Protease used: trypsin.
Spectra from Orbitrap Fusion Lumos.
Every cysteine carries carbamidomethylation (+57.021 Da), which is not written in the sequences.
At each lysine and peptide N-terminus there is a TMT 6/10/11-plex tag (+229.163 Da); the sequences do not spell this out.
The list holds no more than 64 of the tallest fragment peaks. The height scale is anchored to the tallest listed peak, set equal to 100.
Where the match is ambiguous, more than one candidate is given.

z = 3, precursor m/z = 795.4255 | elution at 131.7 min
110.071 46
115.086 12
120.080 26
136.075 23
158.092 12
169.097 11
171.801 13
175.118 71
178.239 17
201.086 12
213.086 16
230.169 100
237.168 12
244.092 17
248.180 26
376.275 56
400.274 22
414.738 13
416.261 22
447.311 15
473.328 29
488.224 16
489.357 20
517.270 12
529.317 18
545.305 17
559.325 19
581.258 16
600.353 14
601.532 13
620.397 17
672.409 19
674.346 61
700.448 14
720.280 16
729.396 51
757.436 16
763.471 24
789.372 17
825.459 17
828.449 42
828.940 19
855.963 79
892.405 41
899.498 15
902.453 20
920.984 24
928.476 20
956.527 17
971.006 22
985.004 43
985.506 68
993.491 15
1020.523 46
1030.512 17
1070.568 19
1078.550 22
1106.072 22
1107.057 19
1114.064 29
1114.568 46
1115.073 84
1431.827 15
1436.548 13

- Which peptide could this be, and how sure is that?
  GLEAEVAGLREQLDEEAVAR
Conf.: high
Alternatives: n/a

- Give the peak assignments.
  {"y1+ +R": 175.118, "y4+ +AVA": 416.261, "y5+ +E": 545.305, "y6+ +E": 674.346, "y7+ +D": 789.372, "y8+ +L": 902.453, "y9+ +Q": 1030.512, "y17++": 928.476, "b2+ +GL": 400.274, "b3+ +E": 529.317, "b4+ +A": 600.353, "b5+ +E": 729.396, "b7+ +VA": 899.498, "b8+ +G": 956.527, "b14++": 855.963, "b16++ +EE": 985.004, "b17++ +A": 1020.523, "y1-NH3+": 158.092, "whole tag": 230.169, "b16++ M+1": 985.506}

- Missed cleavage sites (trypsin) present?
  Yes: after R10 (1 in all).